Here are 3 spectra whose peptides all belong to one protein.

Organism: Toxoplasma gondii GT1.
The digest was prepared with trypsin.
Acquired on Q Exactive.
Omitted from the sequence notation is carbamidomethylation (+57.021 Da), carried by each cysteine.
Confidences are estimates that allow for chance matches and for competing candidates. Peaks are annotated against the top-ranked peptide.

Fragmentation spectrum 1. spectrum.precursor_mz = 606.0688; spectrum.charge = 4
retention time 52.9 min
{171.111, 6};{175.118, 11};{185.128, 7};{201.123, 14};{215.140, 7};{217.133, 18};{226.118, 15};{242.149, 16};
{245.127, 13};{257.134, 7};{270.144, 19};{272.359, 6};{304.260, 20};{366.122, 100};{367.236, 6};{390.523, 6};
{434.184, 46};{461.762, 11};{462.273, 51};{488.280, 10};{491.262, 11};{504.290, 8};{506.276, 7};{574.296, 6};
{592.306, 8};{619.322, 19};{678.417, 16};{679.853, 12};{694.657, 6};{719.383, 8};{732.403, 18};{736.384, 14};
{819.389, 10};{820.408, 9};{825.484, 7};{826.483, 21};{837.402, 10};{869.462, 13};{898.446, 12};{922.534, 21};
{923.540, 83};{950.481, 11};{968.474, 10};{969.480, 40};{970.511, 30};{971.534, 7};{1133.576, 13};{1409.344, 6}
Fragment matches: 175.12 [y1] | 488.28 [y4] | 619.32 [y5] | 732.40 [y6] | 869.46 [y7] | 970.51 [y8] | 1133.58 [y9] | 736.38 [y12^2+] | 491.26 [y12^3+] | 969.48 [y16^2+] | 837.40 [b8] | 950.48 [b9] | 819.39 [b8-18]
Suggested sequence: AGELLHDTLPQLYTHLMEAIR (confident, 99%)

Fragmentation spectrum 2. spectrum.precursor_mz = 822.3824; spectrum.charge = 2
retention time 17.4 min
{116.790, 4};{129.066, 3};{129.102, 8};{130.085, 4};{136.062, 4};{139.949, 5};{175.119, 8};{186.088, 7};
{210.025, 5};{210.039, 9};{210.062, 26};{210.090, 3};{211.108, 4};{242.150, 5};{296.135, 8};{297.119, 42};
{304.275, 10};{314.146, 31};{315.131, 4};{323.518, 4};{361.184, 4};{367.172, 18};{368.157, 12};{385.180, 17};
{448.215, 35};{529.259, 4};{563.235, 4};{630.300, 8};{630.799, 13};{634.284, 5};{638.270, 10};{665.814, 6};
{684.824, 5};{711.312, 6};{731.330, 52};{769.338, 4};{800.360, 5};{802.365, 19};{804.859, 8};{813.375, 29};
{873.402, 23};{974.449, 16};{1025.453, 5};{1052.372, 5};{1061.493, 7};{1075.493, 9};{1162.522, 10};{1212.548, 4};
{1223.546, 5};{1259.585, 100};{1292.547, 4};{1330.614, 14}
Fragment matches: 175.12 [y1] | 448.22 [y4] | 563.24 [y5] | 634.28 [y6] | 731.33 [y7] | 802.37 [y8] | 873.40 [y9] | 974.45 [y10] | 1075.49 [y11] | 1162.52 [y12] | 1259.59 [y13] | 630.30 [y13^2+] | 1330.61 [y14] | 665.81 [y14^2+] | 186.09 [b2] | 314.15 [b3] | 385.18 [b4] | 529.26 [y11-18^2+] | 296.14 [b3-18] | 297.12 [b3-17] | 367.17 [b4-18] | 368.16 [b4-17] | 813.38 [precursor-18^2+]
Suggested sequence: QGQAPSTTAAPADGSER (confident, 99%)

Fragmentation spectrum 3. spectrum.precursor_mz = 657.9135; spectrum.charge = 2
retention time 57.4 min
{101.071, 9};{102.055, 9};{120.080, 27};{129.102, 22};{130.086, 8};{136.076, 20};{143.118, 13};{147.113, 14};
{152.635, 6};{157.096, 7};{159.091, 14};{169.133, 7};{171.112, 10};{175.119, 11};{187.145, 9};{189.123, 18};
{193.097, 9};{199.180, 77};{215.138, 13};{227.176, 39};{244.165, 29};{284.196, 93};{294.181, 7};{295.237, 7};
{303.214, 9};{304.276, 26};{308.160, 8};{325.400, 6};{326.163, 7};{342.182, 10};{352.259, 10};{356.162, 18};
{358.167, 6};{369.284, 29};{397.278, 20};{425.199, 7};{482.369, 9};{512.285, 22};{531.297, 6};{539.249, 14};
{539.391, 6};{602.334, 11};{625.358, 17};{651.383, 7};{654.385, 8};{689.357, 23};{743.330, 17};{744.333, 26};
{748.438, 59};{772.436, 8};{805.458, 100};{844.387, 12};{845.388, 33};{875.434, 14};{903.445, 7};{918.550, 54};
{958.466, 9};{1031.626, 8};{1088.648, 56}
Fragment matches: 147.11 [y1] | 294.18 [y2] | 651.38 [y5] | 748.44 [y6] | 805.46 [y7] | 918.55 [y8] | 1031.63 [y9] | 1088.65 [y10] | 227.18 [b2] | 284.20 [b3] | 397.28 [b4] | 129.10 [y1-18] | 130.09 [y1-17] | 199.18 [a2] | 369.28 [a4] | 143.12 [int(LG-28)] | 171.11 [int(LG)] | 342.18 [int(PPF)] | 602.33 [int(PPFLF)] | 120.08 [F immonium]
Suggested sequence: LLGLLGPPFLFK (confident, 99%)

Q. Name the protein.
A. Non-specific serine/threonine protein kinase (TGGT1_268370, S7WDQ9).